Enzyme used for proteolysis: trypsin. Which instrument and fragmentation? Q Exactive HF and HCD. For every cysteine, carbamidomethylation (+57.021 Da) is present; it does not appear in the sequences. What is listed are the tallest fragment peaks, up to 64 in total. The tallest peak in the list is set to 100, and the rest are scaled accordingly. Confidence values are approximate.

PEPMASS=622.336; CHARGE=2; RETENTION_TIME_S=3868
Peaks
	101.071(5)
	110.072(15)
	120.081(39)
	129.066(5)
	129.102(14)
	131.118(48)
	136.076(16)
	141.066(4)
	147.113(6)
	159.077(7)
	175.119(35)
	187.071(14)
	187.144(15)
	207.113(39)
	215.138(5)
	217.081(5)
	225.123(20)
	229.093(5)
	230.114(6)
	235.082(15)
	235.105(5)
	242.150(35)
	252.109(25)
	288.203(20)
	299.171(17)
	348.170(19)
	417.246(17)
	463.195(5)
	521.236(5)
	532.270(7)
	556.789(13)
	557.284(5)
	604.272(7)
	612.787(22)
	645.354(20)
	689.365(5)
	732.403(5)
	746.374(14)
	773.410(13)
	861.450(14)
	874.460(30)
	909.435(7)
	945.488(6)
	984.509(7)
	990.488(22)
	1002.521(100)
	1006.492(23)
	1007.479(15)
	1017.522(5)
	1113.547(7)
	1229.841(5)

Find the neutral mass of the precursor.
1242.657 Da, from (m/z − 1.00728) × 2.

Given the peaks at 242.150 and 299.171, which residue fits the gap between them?
The two peaks differ by 57.021; this matches glycine (G), residue mass 57.021.

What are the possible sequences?
LQGATQLDEIR
Est. probability: 99%

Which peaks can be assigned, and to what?
175.12 [y1], 288.20 [y2], 417.25 [y3], 532.27 [y4], 645.35 [y5], 773.41 [y6], 874.46 [y7], 945.49 [y8], 1002.52 [y9], 242.15 [b2], 299.17 [b3], 984.51 [y9-H2O], 1113.55 [y10-NH3], 556.79 [y10-H2O++], 557.28 [y10-NH3++], 225.12 [b2-NH3], 129.07 [internal-GA], 230.11 [internal-TQ], 101.07 [immonium Q]

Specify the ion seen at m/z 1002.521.
The peak at m/z 1002.521 comes from y9, that is, the last 9 residues (GATQLDEIR), charge 1+.